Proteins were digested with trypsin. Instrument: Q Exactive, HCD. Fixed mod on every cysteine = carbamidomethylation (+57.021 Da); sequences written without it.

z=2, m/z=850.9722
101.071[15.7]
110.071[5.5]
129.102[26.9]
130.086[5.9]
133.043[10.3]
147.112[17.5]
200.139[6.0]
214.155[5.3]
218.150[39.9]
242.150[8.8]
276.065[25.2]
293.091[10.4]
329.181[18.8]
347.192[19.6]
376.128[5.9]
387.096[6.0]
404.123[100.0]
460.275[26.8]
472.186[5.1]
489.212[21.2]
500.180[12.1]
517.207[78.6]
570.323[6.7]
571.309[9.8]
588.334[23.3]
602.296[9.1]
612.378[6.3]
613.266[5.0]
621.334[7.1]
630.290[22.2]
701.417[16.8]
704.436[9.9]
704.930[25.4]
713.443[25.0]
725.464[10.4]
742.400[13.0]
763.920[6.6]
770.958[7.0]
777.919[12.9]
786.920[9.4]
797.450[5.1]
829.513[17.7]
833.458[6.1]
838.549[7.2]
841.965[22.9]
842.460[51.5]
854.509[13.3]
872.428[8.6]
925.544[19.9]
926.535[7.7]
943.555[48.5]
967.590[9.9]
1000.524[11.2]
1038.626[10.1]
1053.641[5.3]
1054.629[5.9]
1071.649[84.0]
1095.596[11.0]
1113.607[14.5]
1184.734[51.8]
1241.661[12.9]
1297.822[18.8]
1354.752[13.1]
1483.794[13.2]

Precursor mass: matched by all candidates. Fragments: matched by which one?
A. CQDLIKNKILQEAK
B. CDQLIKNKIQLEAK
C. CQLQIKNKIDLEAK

(B)

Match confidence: very strong
Explained peaks: 404.123 is b3; 1071.649 is y9; 517.207 is b4; 1184.734 is y10; 842.460 is parent-NH3^2+; 943.555 is y8; 218.150 is y2; 129.102 is y1-H2O; 460.275 is y4; 704.930 is y12-NH3^2+; 276.065 is b2; 713.443 is y12^2+; 588.334 is y5; 841.965 is parent-H2O^2+; 630.290 is b5; 489.212 is a4; 925.544 is y8-H2O; 347.192 is y3; 1297.822 is y11; 329.181 is y3-H2O; 829.513 is y7; 147.112 is y1; 701.417 is y6; 101.071 is immonium Q; 1113.607 is b9; 1483.794 is b12; 1354.752 is b11; 742.400 is b12^2+; 777.919 is b13^2+; 1241.661 is b10; 500.180 is b4-NH3; 1000.524 is b8; 1095.596 is b9-H2O; 133.043 is a1; 704.436 is y12-H2O^2+; 571.309 is y5-NH3; 602.296 is a5; 242.150 is internal QL; 872.428 is b7; 926.535 is y8-NH3; 621.334 is b10^2+; 770.958 is y13^2+; 570.323 is y5-H2O; 387.096 is b3-NH3; 200.139 is y2-H2O; 1054.629 is y9-NH3; 130.086 is y1-NH3; 376.128 is a3; 214.155 is internal QL-CO; 1053.641 is y9-H2O; 613.266 is b5-NH3